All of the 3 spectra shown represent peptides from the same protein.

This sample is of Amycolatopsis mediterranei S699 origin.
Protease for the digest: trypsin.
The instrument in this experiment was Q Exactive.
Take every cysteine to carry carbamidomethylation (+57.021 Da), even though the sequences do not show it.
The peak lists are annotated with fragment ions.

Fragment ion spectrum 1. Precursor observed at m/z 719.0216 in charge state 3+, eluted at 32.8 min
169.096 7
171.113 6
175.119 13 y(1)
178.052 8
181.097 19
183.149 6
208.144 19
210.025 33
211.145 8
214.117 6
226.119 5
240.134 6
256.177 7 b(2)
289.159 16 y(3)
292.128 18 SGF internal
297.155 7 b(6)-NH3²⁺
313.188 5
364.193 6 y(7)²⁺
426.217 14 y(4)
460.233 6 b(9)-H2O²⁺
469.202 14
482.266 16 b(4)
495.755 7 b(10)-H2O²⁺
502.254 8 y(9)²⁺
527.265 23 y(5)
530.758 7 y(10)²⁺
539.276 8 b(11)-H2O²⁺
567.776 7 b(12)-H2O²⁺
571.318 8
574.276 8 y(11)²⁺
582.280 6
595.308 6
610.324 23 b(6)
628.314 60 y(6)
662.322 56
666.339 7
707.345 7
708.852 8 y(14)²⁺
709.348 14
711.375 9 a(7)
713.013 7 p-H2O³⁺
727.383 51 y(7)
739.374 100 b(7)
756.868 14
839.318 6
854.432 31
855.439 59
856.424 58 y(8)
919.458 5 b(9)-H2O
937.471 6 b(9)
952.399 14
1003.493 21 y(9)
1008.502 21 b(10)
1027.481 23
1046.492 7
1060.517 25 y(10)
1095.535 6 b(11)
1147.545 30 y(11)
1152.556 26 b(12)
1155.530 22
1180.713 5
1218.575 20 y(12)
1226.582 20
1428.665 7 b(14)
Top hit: RVPEGAEPTASGFEVTTHGGR
Match probability: 99%
Other candidates: none found

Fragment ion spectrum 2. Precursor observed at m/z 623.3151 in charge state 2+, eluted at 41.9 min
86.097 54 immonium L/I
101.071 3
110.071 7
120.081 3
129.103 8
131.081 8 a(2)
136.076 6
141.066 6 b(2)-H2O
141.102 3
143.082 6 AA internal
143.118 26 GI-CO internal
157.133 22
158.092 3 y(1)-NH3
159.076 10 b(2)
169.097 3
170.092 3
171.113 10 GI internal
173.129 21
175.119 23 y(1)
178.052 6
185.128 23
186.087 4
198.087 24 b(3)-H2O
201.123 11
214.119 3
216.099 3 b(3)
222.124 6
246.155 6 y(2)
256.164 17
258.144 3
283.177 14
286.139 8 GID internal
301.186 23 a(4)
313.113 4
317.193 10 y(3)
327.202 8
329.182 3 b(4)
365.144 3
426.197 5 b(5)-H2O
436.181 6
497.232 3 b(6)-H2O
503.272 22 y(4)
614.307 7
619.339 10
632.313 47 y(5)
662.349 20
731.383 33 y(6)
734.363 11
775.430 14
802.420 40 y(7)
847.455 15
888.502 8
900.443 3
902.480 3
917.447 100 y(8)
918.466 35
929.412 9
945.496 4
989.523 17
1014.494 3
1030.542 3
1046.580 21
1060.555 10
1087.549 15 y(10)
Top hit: GTGIDAVEWAAR
Match probability: 99%
Other candidates: none found
Likely also present: ALAAALDLETTR, charge 2, m/z 622.85; its peaks: 185.128 = b(2) | 256.164 = b(3) | 327.202 = b(4) | 619.339 = y(5) | 734.363 = y(6) | 847.455 = y(7) | 989.523 = y(9) | 1060.555 = y(10)

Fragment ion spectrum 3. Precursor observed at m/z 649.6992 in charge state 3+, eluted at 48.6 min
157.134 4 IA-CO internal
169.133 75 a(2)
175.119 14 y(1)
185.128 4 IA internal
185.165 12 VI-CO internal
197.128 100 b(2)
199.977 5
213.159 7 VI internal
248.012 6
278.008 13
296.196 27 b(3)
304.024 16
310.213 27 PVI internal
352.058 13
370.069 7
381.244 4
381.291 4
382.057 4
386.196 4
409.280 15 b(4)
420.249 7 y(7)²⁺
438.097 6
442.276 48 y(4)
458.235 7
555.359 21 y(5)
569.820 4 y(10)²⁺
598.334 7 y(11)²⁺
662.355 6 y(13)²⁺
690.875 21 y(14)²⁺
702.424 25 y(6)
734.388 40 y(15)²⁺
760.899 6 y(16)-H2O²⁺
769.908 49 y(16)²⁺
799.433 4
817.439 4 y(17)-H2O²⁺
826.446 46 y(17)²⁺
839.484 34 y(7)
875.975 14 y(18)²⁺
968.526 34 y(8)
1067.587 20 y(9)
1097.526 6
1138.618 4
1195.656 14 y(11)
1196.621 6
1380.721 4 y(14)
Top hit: VPVIASGGAGAVEHFLPAVR
Match probability: 99%
Other candidates: none found

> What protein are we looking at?
Imidazole glycerol phosphate synthase subunit HisF (hisF, A0A9R0U7M2).

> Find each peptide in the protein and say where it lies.
RVPEGAEPTASGFEVTTHGGR (134-154), GTGIDAVEWAAR (156-167), VPVIASGGAGAVEHFLPAVR (204-223).

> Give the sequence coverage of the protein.
53 of 257 residues (21%).